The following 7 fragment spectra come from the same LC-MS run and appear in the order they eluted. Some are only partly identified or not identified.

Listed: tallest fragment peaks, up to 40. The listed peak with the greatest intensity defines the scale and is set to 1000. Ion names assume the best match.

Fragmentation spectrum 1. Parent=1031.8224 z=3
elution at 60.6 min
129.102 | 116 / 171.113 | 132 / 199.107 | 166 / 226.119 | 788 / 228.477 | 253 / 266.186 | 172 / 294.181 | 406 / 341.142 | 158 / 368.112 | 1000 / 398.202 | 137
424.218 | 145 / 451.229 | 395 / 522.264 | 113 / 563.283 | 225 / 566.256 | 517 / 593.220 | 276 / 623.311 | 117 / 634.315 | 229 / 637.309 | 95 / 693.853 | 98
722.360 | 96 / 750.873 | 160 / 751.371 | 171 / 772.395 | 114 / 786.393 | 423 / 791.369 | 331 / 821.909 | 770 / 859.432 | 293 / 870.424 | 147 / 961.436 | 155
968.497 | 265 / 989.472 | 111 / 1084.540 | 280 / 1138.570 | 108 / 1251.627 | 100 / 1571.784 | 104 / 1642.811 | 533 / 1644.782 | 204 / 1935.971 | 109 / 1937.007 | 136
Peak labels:
368.112	y3
593.220	y5
199.107	b2
398.202	b4
637.309	b12++
693.853	b13++
722.360	b14++
750.873	b15++
1571.784	b16
786.393	b16++
1642.811	b17
821.909	b17++
870.424	b18++
1935.971	b20
968.497	b20++
1138.570	b24++
171.113	a2
226.119	internal PQ
294.181	internal PPV
424.218	internal PQPT
451.229	internal PQPQ
563.283	internal PPVPGD
566.256	internal PGDAPQ
751.371	b15++ isotope
Interpretation: TPAQLAGHMQTHLGGAAPPVPGDAPQPQPTC(+47.98) [unlikely, 35%]; alternatively something else [likely, 65%]

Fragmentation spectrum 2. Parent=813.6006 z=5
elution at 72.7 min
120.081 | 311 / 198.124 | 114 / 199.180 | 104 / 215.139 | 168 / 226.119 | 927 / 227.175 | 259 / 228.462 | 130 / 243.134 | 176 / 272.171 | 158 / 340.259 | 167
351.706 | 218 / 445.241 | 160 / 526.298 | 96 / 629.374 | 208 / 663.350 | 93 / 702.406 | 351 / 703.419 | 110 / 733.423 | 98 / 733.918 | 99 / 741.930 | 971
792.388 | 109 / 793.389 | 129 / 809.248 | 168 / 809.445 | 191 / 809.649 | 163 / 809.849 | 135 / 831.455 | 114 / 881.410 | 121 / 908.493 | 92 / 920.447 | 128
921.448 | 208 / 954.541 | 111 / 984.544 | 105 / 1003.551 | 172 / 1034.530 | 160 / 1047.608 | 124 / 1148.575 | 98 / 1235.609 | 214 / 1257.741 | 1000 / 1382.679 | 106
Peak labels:
272.171	y2
702.406	y6
351.706	y6++
831.455	y7
881.410	y24+++
227.175	b2
340.259	b3
199.180	a2
445.241	internal LFPS
120.081	imm(F)
Interpretation: LLLFPSPPGEAPTTPSSSDEHSPHNGSLFTMEPPHVPR isolated at M+1 [possible, 55%]; alternatively something else [possible, 45%]

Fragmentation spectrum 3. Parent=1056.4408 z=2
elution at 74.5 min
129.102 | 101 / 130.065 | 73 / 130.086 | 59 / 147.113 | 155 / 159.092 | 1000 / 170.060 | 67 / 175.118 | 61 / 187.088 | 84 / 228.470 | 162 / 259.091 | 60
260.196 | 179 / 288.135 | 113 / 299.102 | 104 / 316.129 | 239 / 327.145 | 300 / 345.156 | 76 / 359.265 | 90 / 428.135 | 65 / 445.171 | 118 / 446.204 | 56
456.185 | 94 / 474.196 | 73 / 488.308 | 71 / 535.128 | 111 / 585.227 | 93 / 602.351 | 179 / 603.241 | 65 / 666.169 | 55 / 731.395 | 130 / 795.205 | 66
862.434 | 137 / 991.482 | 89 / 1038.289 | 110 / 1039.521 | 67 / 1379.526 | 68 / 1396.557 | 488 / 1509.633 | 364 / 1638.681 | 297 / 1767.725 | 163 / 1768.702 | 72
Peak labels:
147.113	y1
260.196	y2
359.265	y3
488.308	y4
602.351	y5
731.395	y6
1396.557	y12
1509.633	y13
1638.681	y14
1767.725	y15
345.156	b3
474.196	b4
603.241	b5
129.102	y1-H2O
130.086	y1-NH3
1379.526	y12-NH3
327.145	b3-H2O
456.185	b4-H2O
585.227	b5-H2O
446.204	a4
259.091	internal EE
288.135	internal TW
316.129	internal WE
445.171	internal WEE
159.092	imm(W)
Interpretation: GTWEELCNS(-18.01)CEM(+15.99)ENEVLK [possible, 45%]; alternatively GTWEELCNSCE(-18.01)M(+15.99)ENEVLK [possible, 40%]; alternatively something else [unlikely, 15%]
The doubt is over which residue is modified.

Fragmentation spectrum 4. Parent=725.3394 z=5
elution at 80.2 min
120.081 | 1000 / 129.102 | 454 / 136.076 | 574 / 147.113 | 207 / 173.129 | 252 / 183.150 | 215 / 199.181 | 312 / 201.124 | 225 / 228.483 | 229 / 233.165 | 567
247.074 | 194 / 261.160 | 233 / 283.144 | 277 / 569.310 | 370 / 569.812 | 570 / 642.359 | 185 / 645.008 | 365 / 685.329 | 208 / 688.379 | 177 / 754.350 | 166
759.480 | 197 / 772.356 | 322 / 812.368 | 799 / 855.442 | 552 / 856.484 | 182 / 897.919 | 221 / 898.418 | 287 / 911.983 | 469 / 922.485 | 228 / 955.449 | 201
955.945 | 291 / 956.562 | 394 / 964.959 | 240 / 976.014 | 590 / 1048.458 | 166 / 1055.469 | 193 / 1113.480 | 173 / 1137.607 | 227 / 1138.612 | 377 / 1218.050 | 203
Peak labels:
1048.458	y17++
1218.050	y20++
812.368	y20+++
685.329	b7
772.356	b8
754.350	b8-H2O
1055.469	b11-H2O
136.076	imm(Y)
Interpretation: SGRDTPASVDSIPLEWDHDYDLSRDLESAMSR isolated at M+2 [possible, 60%]; alternatively something else [possible, 40%]

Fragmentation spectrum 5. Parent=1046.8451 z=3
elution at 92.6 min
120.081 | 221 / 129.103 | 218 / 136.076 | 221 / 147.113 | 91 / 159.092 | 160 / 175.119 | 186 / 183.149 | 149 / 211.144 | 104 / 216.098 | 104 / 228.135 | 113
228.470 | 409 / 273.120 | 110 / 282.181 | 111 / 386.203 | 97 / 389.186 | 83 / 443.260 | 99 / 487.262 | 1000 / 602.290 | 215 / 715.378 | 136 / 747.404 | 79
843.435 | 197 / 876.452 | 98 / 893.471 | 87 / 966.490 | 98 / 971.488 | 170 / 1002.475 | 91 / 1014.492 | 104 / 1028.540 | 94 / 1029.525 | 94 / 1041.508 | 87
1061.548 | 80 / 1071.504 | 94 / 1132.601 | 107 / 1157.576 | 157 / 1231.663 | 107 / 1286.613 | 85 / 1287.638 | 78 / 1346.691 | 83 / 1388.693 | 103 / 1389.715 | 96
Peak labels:
175.119	y1
487.262	y4
602.290	y5
715.378	y6
843.435	y7
971.488	y8
1157.576	y9
1286.613	y10
216.098	b2
273.120	b3
386.203	b4
1132.601	b11
1231.663	b12
1346.691	b13
120.081	imm(F)
159.092	imm(W)
Interpretation: SQGLVSFKDVAVDFTQEEWQQLDPSQR isolated at M+1 [confident, 99%]
Modifications: none | Elemental formula: C138H209N37O47 | Stretches of unproven order: S1-Q2, V5-A11, F14-E17, P24-Q26

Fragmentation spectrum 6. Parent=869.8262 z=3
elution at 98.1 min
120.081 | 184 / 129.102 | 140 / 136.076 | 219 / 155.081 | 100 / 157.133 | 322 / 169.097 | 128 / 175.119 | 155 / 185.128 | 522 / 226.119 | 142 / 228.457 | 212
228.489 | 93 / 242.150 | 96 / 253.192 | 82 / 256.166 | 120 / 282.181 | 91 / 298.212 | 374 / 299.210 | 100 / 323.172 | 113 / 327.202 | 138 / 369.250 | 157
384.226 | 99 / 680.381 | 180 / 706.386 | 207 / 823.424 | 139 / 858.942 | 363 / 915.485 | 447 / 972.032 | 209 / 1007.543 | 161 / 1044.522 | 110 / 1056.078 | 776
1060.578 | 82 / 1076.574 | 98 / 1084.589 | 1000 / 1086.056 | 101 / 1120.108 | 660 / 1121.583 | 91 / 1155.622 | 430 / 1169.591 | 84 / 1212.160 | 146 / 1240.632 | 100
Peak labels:
175.119	y1
680.381	y11++
823.424	y14++
858.942	y15++
915.485	y16++
972.032	y17++
1007.543	y18++
1056.078	y19++
1084.589	y20++
1120.108	y21++
1155.622	y22++
1212.160	y23++
185.128	b2
298.212	b3
369.250	b4
157.133	a2
155.081	internal GP
169.097	internal PA
226.119	internal AGP
242.150	internal VAA
256.166	internal LAA
282.181	internal PAL
136.076	imm(Y)
Interpretation: ALLAAGPALIANGDELVAAVWPYRR [probable, 90%]
Modifications: none | Elemental formula: C120H191N33O32 | Mass error: +9.0 ppm | Stretches of unproven order: A1-L2, N12-D14, E15-R24

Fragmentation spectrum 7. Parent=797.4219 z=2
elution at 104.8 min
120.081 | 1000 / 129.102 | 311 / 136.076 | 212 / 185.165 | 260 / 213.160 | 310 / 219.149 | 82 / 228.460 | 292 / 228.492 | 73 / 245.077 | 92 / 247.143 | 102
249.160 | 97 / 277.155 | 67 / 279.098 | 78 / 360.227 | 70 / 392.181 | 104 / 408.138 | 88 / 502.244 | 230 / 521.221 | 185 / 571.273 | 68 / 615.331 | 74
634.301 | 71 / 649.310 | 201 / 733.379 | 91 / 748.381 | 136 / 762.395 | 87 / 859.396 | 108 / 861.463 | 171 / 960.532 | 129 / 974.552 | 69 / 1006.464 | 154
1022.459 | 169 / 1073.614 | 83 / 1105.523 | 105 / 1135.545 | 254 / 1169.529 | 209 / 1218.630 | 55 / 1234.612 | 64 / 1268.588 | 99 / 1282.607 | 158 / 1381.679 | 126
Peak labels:
649.310	y5
762.395	y6
861.463	y7
974.552	y8
1073.614	y9
521.221	b6
733.379	b8
129.102	y1-H2O
360.227	internal FVL
120.081	imm(F)
136.076	imm(Y)
Interpretation: GMGGAFVLVLYD(-18.01)EIK [unlikely, 15%]; alternatively GMGGAFVLVLYD(-18.01)ELK [unlikely, 15%]; alternatively GMGGAFVLVLYDE(-18.01)IK [unlikely, 10%]; alternatively something else [possible, 60%]

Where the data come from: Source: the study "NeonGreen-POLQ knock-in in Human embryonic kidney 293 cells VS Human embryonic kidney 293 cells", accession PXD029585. The sample was sourced from Homo sapiens. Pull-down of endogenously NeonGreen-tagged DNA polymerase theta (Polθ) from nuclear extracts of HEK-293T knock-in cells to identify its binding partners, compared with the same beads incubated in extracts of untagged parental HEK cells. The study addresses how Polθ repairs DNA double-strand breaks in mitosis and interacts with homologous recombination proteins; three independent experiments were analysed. Recorded for this sample: strain: HEK-293T; material: nuclear extract; extract: mNeonGreen-Trap immunoprecipitation. Protease used: trypsin. MS2 spectra: HCD, acquired on Orbitrap Exploris 480.